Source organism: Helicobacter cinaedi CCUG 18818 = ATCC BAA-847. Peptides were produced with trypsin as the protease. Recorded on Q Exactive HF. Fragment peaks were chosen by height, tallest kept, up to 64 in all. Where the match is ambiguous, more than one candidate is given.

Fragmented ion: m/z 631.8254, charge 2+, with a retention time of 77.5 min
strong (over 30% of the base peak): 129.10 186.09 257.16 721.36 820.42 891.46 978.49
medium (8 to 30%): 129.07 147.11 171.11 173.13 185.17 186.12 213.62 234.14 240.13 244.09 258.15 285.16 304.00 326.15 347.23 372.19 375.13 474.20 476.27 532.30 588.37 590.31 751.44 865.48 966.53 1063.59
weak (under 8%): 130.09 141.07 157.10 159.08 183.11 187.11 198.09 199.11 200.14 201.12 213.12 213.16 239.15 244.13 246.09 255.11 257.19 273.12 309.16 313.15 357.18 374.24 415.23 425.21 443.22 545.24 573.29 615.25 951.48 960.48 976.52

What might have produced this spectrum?
1. AGGVSAVMNEISK - 99%

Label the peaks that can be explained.
147.11  y1 +K
234.14  y2 +S
347.23  y3 +I
476.27  y4 +E
590.31  y5 +N
721.36  y6 +M
820.42  y7 +V
891.46  y8 +A
978.49  y9 +S
129.07  b2 +AG
186.09  b3 +G
285.16  b4 +V
372.19  b5 +S
443.22  b6 +A
129.10  y1-H2O
130.09  y1-NH3
573.29  y5-NH3
960.48  y9-H2O
425.21  b6-H2O
257.16  a4
415.23  a6
141.07  internal SA-H2O
157.10  internal GV
159.08  internal SA
171.11  internal AV
187.11  internal VS
240.13  internal VSA-H2O
244.09  internal NE
244.13  internal GVS
246.09  internal MN
258.15  internal VSA
357.18  internal NEI
375.13  internal MNE
474.20  internal VMNE
Probable second peptide in the scan: ISPTNYTLNIK (2+), giving b2 201.12, y3 374.24, y5 588.37, y6 751.44, y7 865.48, y8 966.53